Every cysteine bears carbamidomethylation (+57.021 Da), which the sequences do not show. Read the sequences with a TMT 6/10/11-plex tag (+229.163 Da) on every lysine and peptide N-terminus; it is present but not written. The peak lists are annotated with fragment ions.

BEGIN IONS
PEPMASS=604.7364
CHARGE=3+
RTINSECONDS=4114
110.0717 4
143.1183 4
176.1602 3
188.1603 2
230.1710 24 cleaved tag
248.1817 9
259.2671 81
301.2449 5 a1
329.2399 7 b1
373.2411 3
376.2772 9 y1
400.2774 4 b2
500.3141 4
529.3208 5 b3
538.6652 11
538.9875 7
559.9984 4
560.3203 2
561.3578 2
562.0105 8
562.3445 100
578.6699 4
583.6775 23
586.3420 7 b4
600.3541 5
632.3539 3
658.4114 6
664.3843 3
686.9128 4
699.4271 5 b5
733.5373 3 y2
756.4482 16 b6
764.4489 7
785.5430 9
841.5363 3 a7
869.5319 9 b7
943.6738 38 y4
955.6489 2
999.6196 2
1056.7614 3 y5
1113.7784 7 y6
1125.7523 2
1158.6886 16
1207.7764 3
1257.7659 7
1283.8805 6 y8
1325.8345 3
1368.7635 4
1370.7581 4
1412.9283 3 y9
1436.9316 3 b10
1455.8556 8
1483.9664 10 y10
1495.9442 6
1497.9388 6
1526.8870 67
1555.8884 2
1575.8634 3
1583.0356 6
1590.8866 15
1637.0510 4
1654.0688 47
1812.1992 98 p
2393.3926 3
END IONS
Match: VAEGLGLPIKK
Confidence: 99%
Mods: only the fixed ones | Explained intensity: 34% | Bond coverage: 9 of 10 | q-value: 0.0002 | From protein: Vegetative catalase (katA, P26901) | Location: 471-481 | Order taken from the database: P8-I9

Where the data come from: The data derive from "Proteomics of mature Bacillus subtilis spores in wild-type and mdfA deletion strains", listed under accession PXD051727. The biological source of the sample is Bacillus subtilis PY79. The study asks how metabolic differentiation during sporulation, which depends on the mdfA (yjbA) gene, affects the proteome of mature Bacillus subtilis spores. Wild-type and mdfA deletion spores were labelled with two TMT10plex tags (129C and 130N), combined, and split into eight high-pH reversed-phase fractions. The sample was digested using trypsin. Instrument: Orbitrap Fusion.